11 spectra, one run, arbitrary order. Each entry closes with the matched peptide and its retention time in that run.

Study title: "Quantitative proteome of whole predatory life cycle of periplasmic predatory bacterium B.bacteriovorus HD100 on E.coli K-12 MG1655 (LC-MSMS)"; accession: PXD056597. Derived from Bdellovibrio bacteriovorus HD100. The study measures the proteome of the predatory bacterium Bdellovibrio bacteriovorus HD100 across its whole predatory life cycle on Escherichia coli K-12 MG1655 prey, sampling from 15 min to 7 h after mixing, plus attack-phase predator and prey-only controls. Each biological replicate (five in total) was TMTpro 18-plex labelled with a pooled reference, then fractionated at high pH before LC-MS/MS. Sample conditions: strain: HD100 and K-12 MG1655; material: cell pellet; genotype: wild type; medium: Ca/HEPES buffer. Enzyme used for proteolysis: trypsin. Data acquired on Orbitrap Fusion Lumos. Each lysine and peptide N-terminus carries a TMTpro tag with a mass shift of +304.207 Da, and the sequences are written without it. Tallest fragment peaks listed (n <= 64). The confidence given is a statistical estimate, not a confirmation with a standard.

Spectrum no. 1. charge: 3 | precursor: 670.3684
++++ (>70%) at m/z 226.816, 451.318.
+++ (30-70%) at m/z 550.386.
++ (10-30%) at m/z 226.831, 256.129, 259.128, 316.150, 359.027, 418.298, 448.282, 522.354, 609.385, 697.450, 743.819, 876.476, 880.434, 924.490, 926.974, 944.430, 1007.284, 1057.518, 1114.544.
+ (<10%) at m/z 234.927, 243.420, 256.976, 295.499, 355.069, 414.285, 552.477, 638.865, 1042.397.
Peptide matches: {"M(+15.99)SFEELGPTFVK": "99%"}
Peaks accounted for: 451.318 (y1), 550.386 (y2), 944.430 (b5), 880.434 (b5-CH4SO), 1114.544 (b7), 1057.518 (b6), 448.282 (y5++), 256.129 (internal GPT), 697.450 (y3)
Retention time: 77.7 min

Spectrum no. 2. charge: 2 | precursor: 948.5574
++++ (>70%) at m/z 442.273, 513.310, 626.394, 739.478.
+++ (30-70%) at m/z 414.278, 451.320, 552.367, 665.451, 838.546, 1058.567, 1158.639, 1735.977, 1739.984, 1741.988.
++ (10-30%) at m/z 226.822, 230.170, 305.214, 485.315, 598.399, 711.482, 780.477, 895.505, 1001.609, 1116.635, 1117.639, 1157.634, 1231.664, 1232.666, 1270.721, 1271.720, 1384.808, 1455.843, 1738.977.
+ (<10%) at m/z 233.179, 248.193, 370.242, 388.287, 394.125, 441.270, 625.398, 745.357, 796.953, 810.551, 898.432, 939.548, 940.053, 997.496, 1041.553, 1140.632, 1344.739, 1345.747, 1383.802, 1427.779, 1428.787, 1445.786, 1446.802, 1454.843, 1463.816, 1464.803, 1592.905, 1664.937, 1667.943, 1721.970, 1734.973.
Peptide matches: {"HALIVYDDLTK": "99%"}
Peaks accounted for: 626.394 (b3), 442.273 (b1), 513.310 (b2), 739.478 (b4), 451.320 (y1), 838.546 (b5), 665.451 (y3), 414.278 (a1), 1058.567 (y6), 1158.639 (y7 isotope), 552.367 (y2), 1157.634 (y7), 780.477 (y4), 1232.666 (b8 isotope), 305.214 (cleaved tag), 1271.720 (y8 isotope), 895.505 (y5), 1231.664 (b8), 1270.721 (y8), 1117.639 (b7 isotope), 1116.635 (b7), 711.482 (a4), 598.399 (a3), 485.315 (a2), 1001.609 (b6), 1454.843 (y10), 1383.802 (y9), 1344.739 (b9), 1428.787 (b10-H2O isotope), 939.548 (precursor-H2O++), 1427.779 (b10-H2O), 1445.786 (b10), 810.551 (a5), 394.125 (internal YDD)
Retention time: 68.3 min

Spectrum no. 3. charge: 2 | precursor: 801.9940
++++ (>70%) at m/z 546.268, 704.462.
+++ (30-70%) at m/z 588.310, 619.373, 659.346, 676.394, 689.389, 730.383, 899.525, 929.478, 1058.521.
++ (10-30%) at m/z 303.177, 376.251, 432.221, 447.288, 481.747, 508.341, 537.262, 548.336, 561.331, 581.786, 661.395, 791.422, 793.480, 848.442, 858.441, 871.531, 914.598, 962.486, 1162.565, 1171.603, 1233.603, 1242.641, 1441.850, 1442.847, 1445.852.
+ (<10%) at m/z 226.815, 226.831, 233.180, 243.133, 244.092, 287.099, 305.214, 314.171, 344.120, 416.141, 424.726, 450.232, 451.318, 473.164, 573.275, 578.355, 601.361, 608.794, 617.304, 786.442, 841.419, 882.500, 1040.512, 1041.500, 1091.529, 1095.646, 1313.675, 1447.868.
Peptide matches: {"AANQPIPVGK": "99%"}
Peaks accounted for: 704.462 (y4), 689.389 (b4), 899.525 (b6), 914.598 (y6), 447.288 (b2), 376.251 (b1), 508.341 (y2), 561.331 (b3), 793.480 (precursor-NH3++), 871.531 (a6), 661.395 (a4), 786.442 (b5), 305.214 (cleaved tag), 451.318 (y1), 1095.646 (b8), 882.500 (b6-NH3)
Retention time: 52.7 min

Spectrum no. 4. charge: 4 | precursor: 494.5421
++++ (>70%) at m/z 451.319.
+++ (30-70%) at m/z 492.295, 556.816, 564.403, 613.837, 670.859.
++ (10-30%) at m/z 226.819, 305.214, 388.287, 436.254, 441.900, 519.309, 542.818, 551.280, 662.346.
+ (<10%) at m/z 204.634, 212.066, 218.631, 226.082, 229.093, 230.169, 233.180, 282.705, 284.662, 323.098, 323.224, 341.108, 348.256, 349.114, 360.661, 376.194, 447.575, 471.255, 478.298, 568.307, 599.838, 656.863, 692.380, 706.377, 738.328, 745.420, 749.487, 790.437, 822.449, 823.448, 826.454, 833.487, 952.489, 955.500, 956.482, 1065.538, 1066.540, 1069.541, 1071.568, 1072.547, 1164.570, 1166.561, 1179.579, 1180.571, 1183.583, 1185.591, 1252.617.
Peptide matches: {"MDKENNALK": "99%"}
Peaks accounted for: 451.319 (y1), 492.295 (b3++), 564.403 (y2), 556.816 (b4++), 613.837 (b5++), 670.859 (b6++), 305.214 (cleaved tag), 436.254 (b1), 551.280 (b2), 662.346 (b6-NH3++), 706.377 (b7++), 282.705 (y2++), 229.093 (internal NN), 749.487 (y4), 790.437 (internal KENN)
Retention time: 49.7 min

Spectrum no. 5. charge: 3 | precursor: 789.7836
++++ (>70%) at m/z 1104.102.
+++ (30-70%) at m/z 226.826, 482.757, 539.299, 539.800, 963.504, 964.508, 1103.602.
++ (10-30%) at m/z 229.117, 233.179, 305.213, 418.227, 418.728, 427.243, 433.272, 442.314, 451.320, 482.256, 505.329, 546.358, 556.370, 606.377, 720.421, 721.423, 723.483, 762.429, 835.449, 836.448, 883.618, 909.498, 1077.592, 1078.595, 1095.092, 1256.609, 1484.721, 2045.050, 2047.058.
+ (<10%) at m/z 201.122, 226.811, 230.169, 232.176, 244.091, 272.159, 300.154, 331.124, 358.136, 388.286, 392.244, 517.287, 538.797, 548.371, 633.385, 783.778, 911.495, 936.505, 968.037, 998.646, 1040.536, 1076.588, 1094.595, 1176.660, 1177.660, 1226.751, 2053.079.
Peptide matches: {"QLSEFMTDIDKK": "99%"}
Peaks accounted for: 433.272 (b1), 762.429 (b4), 556.370 (y4++), 442.314 (y2++), 451.320 (y1), 305.213 (cleaved tag), 546.358 (b2), 909.498 (b5), 1256.609 (b8), 1484.721 (b10), 883.618 (y2), 783.778 (precursor-H2O+++), 633.385 (b3), 911.495 (y10++), 968.037 (y11++), 1040.536 (b6), 998.646 (y3), 1226.751 (y5)
Retention time: 79.6 min

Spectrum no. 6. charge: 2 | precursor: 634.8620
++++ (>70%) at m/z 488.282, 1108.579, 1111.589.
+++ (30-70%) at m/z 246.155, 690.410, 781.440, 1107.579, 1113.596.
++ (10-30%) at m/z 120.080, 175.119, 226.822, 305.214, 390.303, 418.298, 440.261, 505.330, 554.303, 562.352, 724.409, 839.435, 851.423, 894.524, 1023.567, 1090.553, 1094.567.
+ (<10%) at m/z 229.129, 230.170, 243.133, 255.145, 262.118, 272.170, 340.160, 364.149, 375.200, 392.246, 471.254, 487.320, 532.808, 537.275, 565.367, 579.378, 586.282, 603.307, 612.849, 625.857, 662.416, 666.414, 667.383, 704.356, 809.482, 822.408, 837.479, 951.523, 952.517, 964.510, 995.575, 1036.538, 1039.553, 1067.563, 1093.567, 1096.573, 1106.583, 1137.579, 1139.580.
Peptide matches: {"IFTDLEAR": "99%"}
Peaks accounted for: 488.282 (y4), 781.440 (b4), 246.155 (y2), 418.298 (b1), 175.119 (y1), 1023.567 (b6), 851.423 (y7), 120.080 (Imm-F), 894.524 (b5), 390.303 (a1), 305.214 (cleaved tag), 565.367 (b2), 229.129 (y2-NH3), 666.414 (b3), 625.857 (precursor-H2O++), 375.200 (y3), 704.356 (y6), 603.307 (y5), 471.254 (y4-NH3), 364.149 (internal FTD), 995.575 (a6), 586.282 (y5-NH3)
Likely also present: SLGQFNLDGINPAPR (3+, m/z 635.02): 272.170 (y2), 440.261 (y4), 505.330 (b2), 554.303 (y5), 562.352 (b3), 667.383 (y6), 690.410 (b4), 724.409 (y7), 837.479 (b5), 839.435 (y8), 951.523 (b6), 952.517 (y9)
Retention time: 72.8 min

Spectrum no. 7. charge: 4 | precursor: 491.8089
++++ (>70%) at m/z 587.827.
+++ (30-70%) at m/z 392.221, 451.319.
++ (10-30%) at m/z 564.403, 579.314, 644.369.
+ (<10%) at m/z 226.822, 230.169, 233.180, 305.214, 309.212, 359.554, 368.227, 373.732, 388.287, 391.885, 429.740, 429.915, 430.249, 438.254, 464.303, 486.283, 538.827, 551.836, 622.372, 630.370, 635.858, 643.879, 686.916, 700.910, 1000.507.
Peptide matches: {"RREELADLILK": "99%"}
Peaks accounted for: 587.827 (b7++), 392.221 (b7+++), 451.319 (y1), 564.403 (y2), 644.369 (b8++), 579.314 (b7-NH3++), 700.910 (b9++), 430.249 (b8+++ isotope), 438.254 (b4++), 305.214 (cleaved tag), 635.858 (b8-NH3++), 429.915 (b8+++), 309.212 (b2++), 486.283 (b5-NH3++), 429.740 (b4-NH3++), 373.732 (b3++)
Retention time: 68.7 min

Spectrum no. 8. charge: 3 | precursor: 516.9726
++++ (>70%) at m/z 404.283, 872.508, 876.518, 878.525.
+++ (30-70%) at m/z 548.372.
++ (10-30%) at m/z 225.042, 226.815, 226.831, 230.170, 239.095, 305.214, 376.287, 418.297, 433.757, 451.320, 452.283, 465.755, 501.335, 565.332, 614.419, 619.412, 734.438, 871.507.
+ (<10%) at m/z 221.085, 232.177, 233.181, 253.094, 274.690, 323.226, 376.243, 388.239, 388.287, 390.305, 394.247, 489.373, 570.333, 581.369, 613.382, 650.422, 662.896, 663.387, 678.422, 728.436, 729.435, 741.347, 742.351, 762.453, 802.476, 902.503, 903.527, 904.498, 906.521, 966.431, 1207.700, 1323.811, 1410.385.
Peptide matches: {"IM(+15.99)IHDAPK": "99%"}
Peaks accounted for: 548.372 (y2), 451.320 (y1), 871.507 (y5), 418.297 (b1), 305.214 (cleaved tag), 614.419 (b3-CH4SO), 465.755 (b5++), 565.332 (b2), 501.335 (b2-CH4SO), 734.438 (y4), 619.412 (y3), 678.422 (b3), 390.305 (a1), 650.422 (a3), 274.690 (y2++)
Retention time: 49.5 min

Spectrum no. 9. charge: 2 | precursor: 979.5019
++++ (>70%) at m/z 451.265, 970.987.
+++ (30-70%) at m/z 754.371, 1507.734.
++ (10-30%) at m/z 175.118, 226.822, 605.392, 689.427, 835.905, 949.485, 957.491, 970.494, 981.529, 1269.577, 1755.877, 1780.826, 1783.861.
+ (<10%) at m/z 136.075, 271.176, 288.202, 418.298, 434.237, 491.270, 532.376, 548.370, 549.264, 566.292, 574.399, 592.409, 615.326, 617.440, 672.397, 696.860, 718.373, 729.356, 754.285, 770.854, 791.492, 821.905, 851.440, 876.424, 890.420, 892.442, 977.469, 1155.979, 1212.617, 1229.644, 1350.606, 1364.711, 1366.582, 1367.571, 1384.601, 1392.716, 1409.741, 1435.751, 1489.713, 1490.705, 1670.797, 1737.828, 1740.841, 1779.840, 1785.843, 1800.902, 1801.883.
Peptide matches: {"LRDYETFYDYLR": "99%"}
Peaks accounted for: 970.987 (precursor-NH3++), 451.265 (y3), 1507.734 (b9), 754.371 (b9++), 175.118 (y1), 970.494 (precursor-H2O++), 1269.577 (y9), 689.427 (b3), 981.529 (b5), 835.905 (b10++), 1384.601 (y10), 892.442 (b11++), 977.469 (y7), 1670.797 (b10), 574.399 (b2), 1490.705 (b9-NH3), 288.202 (y2), 136.075 (Imm-Y), 418.298 (b1), 271.176 (y2-NH3), 566.292 (y4), 1392.716 (b8), 434.237 (y3-NH3), 672.397 (b3-NH3), 1364.711 (a8), 876.424 (y6), 549.264 (y4-NH3), 696.860 (b8++), 1489.713 (b9-H2O), 729.356 (y5), 1367.571 (y10-NH3), 615.326 (b7++), 770.854 (y11++), 1212.617 (b7-NH3), 1366.582 (y10-H2O), 1229.644 (b7)
Retention time: 78.8 min

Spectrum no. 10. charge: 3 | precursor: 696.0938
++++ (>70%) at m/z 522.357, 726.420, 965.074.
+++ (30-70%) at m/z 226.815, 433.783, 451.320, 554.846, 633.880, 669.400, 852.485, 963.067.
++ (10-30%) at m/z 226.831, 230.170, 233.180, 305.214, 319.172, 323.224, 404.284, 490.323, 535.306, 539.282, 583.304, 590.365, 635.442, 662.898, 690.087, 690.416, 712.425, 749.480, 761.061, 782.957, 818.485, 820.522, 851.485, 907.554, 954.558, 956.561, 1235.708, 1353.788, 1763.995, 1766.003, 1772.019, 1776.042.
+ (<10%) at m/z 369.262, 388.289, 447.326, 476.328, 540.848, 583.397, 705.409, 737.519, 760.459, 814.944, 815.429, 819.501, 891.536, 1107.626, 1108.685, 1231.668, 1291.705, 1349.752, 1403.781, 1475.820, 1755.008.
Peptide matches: {"KELEASANIAK": "99%"}
Peaks accounted for: 726.420 (b8++), 522.357 (y2), 451.320 (y1), 554.846 (b4++), 669.400 (b7++), 633.880 (b6++), 433.783 (b2++), 782.957 (b9++), 749.480 (y4), 690.416 (precursor-NH3+++), 590.365 (b5++), 305.214 (cleaved tag), 490.323 (b3++), 907.554 (y6), 690.087 (precursor-H2O+++), 635.442 (y3), 820.522 (y5), 818.485 (b10++), 1108.685 (b4), 369.262 (b1++), 1107.626 (y8), 737.519 (b1), 1349.752 (y10)
Retention time: 55.4 min

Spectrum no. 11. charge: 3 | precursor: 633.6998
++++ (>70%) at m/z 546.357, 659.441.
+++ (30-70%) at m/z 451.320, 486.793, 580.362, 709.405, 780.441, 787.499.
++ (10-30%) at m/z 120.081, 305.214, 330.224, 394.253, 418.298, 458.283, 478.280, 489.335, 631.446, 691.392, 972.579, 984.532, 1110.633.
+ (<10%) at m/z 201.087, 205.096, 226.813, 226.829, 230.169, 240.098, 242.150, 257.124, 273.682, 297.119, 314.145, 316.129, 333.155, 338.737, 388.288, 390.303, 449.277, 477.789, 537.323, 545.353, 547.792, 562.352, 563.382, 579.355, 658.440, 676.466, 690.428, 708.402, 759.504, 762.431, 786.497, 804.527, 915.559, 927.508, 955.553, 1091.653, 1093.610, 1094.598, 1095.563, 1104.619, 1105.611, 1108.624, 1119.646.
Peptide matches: {"IAGLQQGFAEEK": "99%"}
Peaks accounted for: 546.357 (b3), 659.441 (b4), 451.320 (y1), 787.499 (b5), 580.362 (y2), 780.441 (y4), 709.405 (y3), 418.298 (b1), 120.081 (Imm-F), 972.579 (b7), 489.335 (b2), 631.446 (a4), 984.532 (y6), 691.392 (y3-H2O), 305.214 (cleaved tag), 562.352 (y2-H2O), 390.303 (a1), 927.508 (y5), 915.559 (b6), 257.124 (internal QQ), 759.504 (a5), 955.553 (b7-NH3), 201.087 (internal AE), 333.155 (internal QGF), 205.096 (internal GF), 242.150 (internal LQ), 762.431 (y4-H2O), 314.145 (internal QQG), 547.792 (y7-H2O++), 1095.563 (y7-NH3), 1091.653 (a8), 1119.646 (b8)
Retention time: 69.2 min